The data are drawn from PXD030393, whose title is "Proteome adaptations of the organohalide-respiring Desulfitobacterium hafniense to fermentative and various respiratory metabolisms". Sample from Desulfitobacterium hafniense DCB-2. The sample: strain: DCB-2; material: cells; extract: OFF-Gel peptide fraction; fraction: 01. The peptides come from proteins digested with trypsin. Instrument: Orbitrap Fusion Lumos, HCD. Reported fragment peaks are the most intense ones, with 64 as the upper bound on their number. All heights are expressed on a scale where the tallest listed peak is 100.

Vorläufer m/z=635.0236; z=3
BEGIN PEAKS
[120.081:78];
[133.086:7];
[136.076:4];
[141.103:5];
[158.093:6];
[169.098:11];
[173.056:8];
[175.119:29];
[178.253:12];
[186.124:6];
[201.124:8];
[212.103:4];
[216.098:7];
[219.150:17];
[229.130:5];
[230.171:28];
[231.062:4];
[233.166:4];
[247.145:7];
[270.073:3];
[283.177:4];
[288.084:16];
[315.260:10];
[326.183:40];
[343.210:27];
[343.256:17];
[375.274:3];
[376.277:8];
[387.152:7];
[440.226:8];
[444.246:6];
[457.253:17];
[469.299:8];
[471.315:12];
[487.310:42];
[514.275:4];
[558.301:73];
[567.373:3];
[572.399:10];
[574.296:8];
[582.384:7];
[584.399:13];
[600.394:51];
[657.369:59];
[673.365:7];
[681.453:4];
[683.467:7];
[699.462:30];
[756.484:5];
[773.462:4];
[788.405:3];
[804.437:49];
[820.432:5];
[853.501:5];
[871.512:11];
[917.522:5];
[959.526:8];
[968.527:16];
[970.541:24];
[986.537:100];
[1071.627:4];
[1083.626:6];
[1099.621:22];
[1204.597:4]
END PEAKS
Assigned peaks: nothing assigned
Call: unknown